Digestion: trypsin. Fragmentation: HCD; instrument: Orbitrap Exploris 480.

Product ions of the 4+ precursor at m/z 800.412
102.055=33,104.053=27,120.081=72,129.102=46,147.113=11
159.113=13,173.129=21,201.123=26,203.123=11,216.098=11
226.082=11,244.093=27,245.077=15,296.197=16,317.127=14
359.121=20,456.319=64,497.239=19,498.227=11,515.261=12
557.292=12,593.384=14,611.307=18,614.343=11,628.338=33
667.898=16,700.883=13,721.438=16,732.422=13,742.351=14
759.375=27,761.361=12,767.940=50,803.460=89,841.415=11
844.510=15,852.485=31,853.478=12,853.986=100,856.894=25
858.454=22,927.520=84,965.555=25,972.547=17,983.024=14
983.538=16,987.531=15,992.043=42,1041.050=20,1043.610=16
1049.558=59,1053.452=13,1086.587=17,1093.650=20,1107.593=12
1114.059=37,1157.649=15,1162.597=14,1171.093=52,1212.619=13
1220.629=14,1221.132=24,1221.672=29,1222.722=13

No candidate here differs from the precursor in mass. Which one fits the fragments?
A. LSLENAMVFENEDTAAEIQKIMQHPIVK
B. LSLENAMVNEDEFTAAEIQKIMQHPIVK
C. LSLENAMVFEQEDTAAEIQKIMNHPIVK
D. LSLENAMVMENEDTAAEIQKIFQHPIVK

B. The matched b and y ions number 19 for A, 23 for B, 10 for C and 12 for D.

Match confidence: very strong, 99%
Peak identities: imm E 102.055, imm M 104.053, imm F 120.081, y1-H2O+ 129.102, y1+ 147.113, a2+ 173.129, b2+ 201.123, int(EN-CO) 216.098, int(EN-H2O) 226.082, int(EN) 244.093, int(ED) 245.077, b3-H2O+ 296.197, int(NAM) 317.127, int(NED) 359.121, y4+ 456.319, b5+ 557.292, y5+ 593.384, b6-NH3+ 611.307, b6+ 628.338, y11++ 667.898, y6+ 721.438, y12++ 732.422, b7-NH3+ 742.351, b7+ 759.375, y13++ 767.940, y14++ 803.460, b8-NH3+ 841.415, y7+ 852.485, y15++ 853.986, b8+ 858.454, y16++ 927.520, y8+ 965.555, y17-H2O++ 983.024, y17-NH3++ 983.538, y17++ 992.043, y18-NH3++ 1041.050, y18++ 1049.558, y9+ 1093.650, y19++ 1114.059, y20-NH3++ 1162.597, y20++ 1171.093, y21++ 1220.629, y21++ M+1 1221.132